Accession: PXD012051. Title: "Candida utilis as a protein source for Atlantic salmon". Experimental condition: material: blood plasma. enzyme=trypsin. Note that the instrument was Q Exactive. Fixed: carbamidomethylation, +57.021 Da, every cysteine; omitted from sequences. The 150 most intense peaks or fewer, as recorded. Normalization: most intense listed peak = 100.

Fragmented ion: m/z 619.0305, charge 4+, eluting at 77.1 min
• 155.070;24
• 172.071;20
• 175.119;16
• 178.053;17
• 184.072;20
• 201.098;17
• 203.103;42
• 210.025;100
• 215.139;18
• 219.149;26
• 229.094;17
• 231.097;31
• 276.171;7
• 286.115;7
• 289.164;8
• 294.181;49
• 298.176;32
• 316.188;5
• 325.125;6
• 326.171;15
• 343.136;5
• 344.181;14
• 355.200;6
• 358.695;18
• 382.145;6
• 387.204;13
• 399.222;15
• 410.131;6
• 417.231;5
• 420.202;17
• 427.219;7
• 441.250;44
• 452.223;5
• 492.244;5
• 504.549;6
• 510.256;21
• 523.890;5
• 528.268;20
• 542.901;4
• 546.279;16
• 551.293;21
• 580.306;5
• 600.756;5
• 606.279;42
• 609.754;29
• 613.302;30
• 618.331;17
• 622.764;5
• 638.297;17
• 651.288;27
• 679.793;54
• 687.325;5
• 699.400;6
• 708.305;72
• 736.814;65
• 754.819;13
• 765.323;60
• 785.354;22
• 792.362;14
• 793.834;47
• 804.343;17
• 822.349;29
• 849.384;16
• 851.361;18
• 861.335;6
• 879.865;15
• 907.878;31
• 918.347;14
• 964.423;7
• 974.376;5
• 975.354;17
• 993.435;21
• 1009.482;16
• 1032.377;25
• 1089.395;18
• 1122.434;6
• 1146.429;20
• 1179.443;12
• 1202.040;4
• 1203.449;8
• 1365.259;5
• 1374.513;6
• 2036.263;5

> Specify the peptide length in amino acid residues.
27 residues in total.

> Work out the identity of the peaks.
internal GGG = 172.07 | b2+ = 203.10 | internal TI = 215.14 | internal GGGG = 229.09 | internal TE = 231.10 | y2-H2O+ = 276.17 | y2+ = 294.18 | b3-H2O+ = 298.18 | b3+ = 316.19 | internal ITE-H2O = 326.17 | internal ITE = 344.18 | b4-H2O+ = 399.22 | b4+ = 417.23 | y3+ = 441.25 | b5-H2O+ = 528.27 | b5+ = 546.28 | y5+ = 613.30 | y11++ = 622.76 | y12++ = 651.29 | y13++ = 679.79 | y14++ = 708.31 | y15++ = 736.81 | y16++ = 765.32 | y7+ = 785.35 | y17++ = 793.83 | y18++ = 822.35 | y21++ = 907.88 | y22++ = 964.42

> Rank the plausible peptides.
TTITELGGGGGGGGGGMRGDGDGDFFK
Confidence: 99%

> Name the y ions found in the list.
y2, y3, y5, y7, y11, y12, y13, y14, y15, y16, y17, y18, y21 and y22.

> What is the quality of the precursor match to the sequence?
The deviation from the calculated m/z of 619.0317 is -1.9 ppm.

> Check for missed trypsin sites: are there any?
Cleavage did not occur after R18; the total is 1.

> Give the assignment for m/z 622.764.
That's y11++ at m/z 622.764, in other words the last 11 residues (MRGDGDGDFFK), charge 2+.